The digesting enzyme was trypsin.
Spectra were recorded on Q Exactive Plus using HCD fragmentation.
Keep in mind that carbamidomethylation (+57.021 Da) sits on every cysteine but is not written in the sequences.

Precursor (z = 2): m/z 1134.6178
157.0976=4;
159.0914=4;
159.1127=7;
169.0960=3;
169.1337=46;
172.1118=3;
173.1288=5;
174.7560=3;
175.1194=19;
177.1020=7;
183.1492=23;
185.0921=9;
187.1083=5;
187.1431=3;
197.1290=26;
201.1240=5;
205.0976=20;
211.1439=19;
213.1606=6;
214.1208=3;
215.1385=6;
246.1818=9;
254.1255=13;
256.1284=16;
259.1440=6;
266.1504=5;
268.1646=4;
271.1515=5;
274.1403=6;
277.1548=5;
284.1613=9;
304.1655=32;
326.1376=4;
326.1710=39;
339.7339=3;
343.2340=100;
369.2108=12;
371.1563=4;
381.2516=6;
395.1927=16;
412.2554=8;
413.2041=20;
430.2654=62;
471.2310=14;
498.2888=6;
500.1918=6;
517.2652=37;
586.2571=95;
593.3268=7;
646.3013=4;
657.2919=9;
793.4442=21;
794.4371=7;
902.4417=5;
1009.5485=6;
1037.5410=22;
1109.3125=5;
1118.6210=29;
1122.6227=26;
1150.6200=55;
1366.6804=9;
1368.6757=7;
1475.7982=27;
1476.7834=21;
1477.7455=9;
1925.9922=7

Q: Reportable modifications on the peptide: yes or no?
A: No modification to report.

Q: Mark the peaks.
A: 343.2340 is y3, 586.2571 is b5, 430.2654 is y4, 1150.6200 is b11, 169.1337 is internal PV-CO, 326.1710 is internal PID, 1475.7982 is b14, 197.1290 is internal PV, 1122.6227 is a11, 183.1492 is internal PI-CO, 1037.5410 is b10, 793.4442 is y7, 413.2041 is internal PIDS, 211.1439 is internal PI, 471.2310 is b4, 254.1255 is b2-NH3, 185.0921 is internal SP, 246.1818 is y2, 657.2919 is b6, 284.1613 is internal SPV, 412.2554 is y4-H2O, 593.3268 is y5, 1925.9922 is b18, 1009.5485 is a10, 381.2516 is internal PIGL, 173.1288 is internal SL-CO, 271.1515 is b2, 201.1240 is internal SL, 277.1548 is internal LY, 266.1504 is internal SPV-H2O, 268.1646 is internal PIG, 157.0976 is internal SP-CO, 169.0960 is internal AP

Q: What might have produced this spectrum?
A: NRAEDAPIGLIPIDSLYSPVK
Match probability: 99%

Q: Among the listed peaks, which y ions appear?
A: y2, y3, y4, y5 and y7.